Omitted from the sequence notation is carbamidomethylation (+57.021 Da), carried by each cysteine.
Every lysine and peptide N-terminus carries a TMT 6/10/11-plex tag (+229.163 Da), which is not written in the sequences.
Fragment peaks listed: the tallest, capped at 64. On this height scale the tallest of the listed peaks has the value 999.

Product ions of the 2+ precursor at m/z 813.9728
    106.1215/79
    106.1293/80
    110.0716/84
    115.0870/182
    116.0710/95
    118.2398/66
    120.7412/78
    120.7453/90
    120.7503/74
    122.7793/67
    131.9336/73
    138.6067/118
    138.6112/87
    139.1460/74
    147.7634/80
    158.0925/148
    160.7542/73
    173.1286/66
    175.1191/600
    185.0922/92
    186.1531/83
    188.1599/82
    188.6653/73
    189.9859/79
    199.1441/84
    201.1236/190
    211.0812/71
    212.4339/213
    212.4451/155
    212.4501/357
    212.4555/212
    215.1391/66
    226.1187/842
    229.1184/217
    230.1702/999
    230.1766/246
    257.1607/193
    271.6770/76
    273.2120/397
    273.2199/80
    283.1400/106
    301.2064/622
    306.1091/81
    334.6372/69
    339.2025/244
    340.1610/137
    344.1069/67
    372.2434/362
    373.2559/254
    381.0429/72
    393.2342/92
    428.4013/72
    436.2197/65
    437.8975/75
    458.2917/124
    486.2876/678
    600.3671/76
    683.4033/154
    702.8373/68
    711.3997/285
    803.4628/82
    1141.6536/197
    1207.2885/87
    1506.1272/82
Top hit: AANPQITTVEVVR
How sure: high
Not ruled out: none close
Molecular formula: C68[13C]4H124N19[15N]O22 | Calculated monoisotopic mass: 1625.9304 Da | Intensity explained: 50% | Backbone bonds with an ion: 7 of 12 | Measured neutral mass: 1625.931 Da | Residues the ladder does not order: P4-Q5, T7-E10
Ion assignments:
    106.1215/79 (?)
    106.1293/80 (?)
    110.0716/84 (?)
    115.0870/182 (?)
    116.0710/95 (?)
    118.2398/66 (?)
    120.7412/78 (?)
    120.7453/90 (?)
    120.7503/74 (?)
    122.7793/67 (?)
    131.9336/73 (?)
    138.6067/118 (?)
    138.6112/87 (?)
    139.1460/74 (?)
    147.7634/80 (?)
    158.0925/148 (y1-NH3)
    160.7542/73 (?)
    173.1286/66 (?)
    175.1191/600 (y1)
    185.0922/92 (?)
    186.1531/83 (?)
    188.1599/82 (?)
    188.6653/73 (?)
    189.9859/79 (?)
    199.1441/84 (?)
    201.1236/190 (?)
    211.0812/71 (?)
    212.4339/213 (?)
    212.4451/155 (?)
    212.4501/357 (?)
    212.4555/212 (?)
    215.1391/66 (?)
    226.1187/842 (?)
    229.1184/217 (?)
    230.1702/999 (cleaved tag)
    230.1766/246 (?)
    257.1607/193 (y2-NH3)
    271.6770/76 (?)
    273.2120/397 (a1)
    273.2199/80 (?)
    283.1400/106 (int. ANP)
    301.2064/622 (b1)
    306.1091/81 (?)
    334.6372/69 (?)
    339.2025/244 (int. PQI)
    340.1610/137 (int. NPQ)
    344.1069/67 (?)
    372.2434/362 (b2)
    373.2559/254 (y3)
    381.0429/72 (?)
    393.2342/92 (?)
    428.4013/72 (?)
    436.2197/65 (?)
    437.8975/75 (?)
    458.2917/124 (a3)
    486.2876/678 (b3)
    600.3671/76 (?)
    683.4033/154 (a5)
    702.8373/68 (?)
    711.3997/285 (b5)
    803.4628/82 (y7)
    1141.6536/197 (y10)
    1207.2885/87 (?)
    1506.1272/82 (?)

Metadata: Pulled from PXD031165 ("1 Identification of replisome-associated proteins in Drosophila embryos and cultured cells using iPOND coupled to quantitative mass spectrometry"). The material is from Drosophila melanogaster. Recorded for this sample: material: whole embryos; time: 3-5 h after egg laying (post-MZT); extract: iPOND streptavidin pull-down of EdU-labelled nascent chromatin; multiplexed conditions: EdU pulse and thymidine chase replicates. Digestion enzyme: trypsin. Fragmentation method: HCD.